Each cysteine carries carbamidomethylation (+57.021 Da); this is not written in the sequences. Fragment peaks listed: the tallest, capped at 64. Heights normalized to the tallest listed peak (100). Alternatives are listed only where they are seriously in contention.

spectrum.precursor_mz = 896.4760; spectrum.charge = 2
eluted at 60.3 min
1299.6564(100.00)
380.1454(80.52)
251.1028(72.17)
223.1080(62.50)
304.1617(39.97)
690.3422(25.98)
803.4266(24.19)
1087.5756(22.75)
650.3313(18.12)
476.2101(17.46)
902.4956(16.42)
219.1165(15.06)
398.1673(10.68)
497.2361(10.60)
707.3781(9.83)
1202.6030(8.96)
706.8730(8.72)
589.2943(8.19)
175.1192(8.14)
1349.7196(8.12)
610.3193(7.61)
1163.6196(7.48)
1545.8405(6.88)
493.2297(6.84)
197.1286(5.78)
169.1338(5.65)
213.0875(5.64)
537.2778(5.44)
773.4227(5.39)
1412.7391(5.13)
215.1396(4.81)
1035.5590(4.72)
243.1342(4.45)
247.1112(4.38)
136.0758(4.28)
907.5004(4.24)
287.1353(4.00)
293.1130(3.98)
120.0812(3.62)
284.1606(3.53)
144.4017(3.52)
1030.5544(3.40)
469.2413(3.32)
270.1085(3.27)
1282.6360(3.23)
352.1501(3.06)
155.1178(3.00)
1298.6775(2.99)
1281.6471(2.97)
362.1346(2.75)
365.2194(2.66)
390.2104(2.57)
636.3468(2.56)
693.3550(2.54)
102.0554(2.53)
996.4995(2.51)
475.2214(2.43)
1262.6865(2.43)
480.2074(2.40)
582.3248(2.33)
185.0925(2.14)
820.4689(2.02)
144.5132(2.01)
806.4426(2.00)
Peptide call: M[+15.9949]VPVSVQQSLAVFSQR
Match probability: 0.99
Modifications: oxidation on M1 | Chemical formula: C78H130N22O24S | Calculated monoisotopic mass: 1790.9349 Da | Cleavages seen: 12 of 15 | From protein: Programmed cell death 6-interacting protein (Pdcd6ip, Q9WU78) | Position in protein: 358-373 | Order not shown by the fragments: M1-V2, P3-V4, S14-Q15
Matched peaks: a2+ (219.1165), y6+ (707.3781), y1+ (175.1192), y12+ (1349.7196), y10+ (1163.6196), y14+ (1545.8405), y4+ (537.2778), y14++ (773.4227), y9+ (1035.5590), b2+ (247.1112), y8+ (907.5004), F immonium (120.0812), y3+ (390.2104), y5+ (636.3468), y11+ (1262.6865), y7+ (820.4689)

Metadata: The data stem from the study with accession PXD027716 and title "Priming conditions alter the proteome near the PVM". Organism of origin: Mus musculus. The study maps proteins near the Toxoplasma gondii parasitophorous vacuole membrane in infected mouse bone marrow-derived dendritic cells primed in different ways (unprimed, Pam3CSK4, IFN gamma, IFN gamma plus Pam3CSK4). Vacuole membrane regions or GBP2-positive vacuole regions were photo-biotinylated by AutoSTOMP, enriched and identified by label-free proteomics. Only one run is deposited here. Digested with trypsin. Instrument: Q Exactive HF; fragmentation: HCD.